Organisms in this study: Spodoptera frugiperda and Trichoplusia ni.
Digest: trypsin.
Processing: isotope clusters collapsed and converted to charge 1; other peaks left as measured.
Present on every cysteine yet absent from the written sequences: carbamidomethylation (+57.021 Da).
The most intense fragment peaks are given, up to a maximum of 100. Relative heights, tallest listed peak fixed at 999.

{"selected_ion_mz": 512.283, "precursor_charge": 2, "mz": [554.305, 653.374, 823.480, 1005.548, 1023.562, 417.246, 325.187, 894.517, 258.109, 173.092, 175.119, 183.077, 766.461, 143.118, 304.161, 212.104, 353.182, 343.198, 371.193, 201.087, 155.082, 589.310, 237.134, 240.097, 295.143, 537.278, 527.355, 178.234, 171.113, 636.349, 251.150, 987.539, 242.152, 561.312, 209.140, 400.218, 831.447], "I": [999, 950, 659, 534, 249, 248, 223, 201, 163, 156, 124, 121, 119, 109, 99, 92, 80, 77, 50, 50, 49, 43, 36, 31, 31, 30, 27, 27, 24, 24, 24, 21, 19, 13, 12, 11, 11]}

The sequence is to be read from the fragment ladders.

With a charge of 2+, the precursor at m/z 512.283 amounts to 1022.551 Da as a neutral molecule.

y-ion series, C-terminus onward, starting at 19.018 (water plus a proton):
y1 175.119: +156.101 = R
y2 304.161: +129.042 = E
y3 417.246: +113.085 = L/I
y4 554.305: +137.059 = H
y5 653.374: +99.069 = V
y6 766.461: +113.087 = L/I
y7 823.480: +57.019 = G
y8 894.517: +71.037 = A
Interval from the last y ion to the full peptide (MH+): 129.04 = E

b ions, from the N-terminus, starting at a proton (1.007):
b2 201.087: +200.080 = maybe A + E; order not shown
b3 258.109: +57.022 = G
b4 371.193: +113.084 = L/I

EAGIVHIER is the matched peptide, and its calculated mass is 1022.551 Da. The mass differences alone cannot distinguish L from I.

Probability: 0.99
Assignments: int(GI-CO) (143.12), int(GI) (171.11), a(2) (173.09), y(1) (175.12), b(2)-H2O (183.08), b(2) (201.09), int(VH-CO) (209.14), int(VH) (237.13), b(3)-H2O (240.10), int(AGI) (242.15), int(HI) (251.15), b(3) (258.11), y(2) (304.16), a(4) (343.20), b(4)-H2O (353.18), b(4) (371.19), y(3)-NH3 (400.22), y(3) (417.25), y(4)-NH3 (537.28), y(4) (554.31), b(6)-H2O (589.31), y(5)-NH3 (636.35), y(5) (653.37), y(6) (766.46), y(7) (823.48), y(8) (894.52), precursor (1023.56)